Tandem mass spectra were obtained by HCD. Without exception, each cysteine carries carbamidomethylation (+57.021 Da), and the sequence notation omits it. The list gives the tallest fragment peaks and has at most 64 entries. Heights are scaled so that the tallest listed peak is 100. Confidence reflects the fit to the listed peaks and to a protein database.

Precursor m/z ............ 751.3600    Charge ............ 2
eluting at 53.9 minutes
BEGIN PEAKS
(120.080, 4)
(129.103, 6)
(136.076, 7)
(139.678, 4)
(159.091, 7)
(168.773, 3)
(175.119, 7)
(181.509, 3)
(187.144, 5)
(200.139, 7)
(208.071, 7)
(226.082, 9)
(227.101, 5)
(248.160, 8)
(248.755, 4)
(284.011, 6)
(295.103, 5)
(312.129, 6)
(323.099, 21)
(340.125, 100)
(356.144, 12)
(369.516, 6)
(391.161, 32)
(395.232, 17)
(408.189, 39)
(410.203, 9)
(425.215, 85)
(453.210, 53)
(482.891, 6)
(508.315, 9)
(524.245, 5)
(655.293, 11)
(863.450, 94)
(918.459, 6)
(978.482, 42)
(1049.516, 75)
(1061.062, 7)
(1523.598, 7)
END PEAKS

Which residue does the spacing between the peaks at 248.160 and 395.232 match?
The separation is 147.072, consistent with phenylalanine (F) at residue mass 147.068.

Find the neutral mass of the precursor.
1500.705 Da = 2 × (m/z − 1.00728).

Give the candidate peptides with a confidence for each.
(-17.03)-QNNIADPEELFTK [99%]

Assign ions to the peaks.
- imm F, 120.080
- y1-H2O, 129.103
- b2-H2O, 208.071
- b2, 226.082
- int PE, 227.101
- y2, 248.160
- a3, 312.129
- b3-NH3, 323.099
- b3, 340.125
- int PEE, 356.144
- y3, 395.232
- a4, 425.215
- b4, 453.210
- y4, 508.315
- b5, 524.245
- y7, 863.450
- y8, 978.482
- y9, 1049.516